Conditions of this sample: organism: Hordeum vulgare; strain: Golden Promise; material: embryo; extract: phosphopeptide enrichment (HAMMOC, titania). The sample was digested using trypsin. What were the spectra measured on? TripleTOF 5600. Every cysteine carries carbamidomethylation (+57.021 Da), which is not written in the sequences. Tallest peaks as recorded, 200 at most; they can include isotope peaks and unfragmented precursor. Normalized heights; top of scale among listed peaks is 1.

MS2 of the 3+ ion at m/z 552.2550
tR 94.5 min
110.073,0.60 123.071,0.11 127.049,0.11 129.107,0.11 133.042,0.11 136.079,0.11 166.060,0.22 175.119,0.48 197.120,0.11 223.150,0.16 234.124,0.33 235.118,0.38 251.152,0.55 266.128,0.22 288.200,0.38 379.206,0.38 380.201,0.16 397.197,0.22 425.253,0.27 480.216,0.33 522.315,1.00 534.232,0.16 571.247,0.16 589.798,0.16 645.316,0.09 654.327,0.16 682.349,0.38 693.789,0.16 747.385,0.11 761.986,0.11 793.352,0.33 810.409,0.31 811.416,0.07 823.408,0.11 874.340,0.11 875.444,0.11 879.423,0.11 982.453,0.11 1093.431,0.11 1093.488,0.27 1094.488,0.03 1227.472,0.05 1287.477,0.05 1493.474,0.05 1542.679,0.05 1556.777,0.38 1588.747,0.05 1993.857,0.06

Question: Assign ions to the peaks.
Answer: 175.119 [y1], 288.200 [y2], 522.315 [y4], 682.349 [y5], 810.409 [y6], 982.453 [y8], 251.152 [b2], 379.206 [b3], 397.197 [y6-NH3++], 589.798 [y10-H3PO4++], 747.385 [b7-H3PO4], 875.444 [b8-H3PO4], 235.118 [internal PH], 110.073 [H immonium], 133.042 [C(cam) immonium], 811.416 [y6 M+1]

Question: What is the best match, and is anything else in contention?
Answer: LHQIT[+79.9663]GDQCPHLR [confident]

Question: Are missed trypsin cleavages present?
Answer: No, none.

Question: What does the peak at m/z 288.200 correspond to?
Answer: That peak, m/z 288.200, is y2: the last 2 residues (LR), charge 1+.

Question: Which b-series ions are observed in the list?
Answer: b2 and b3.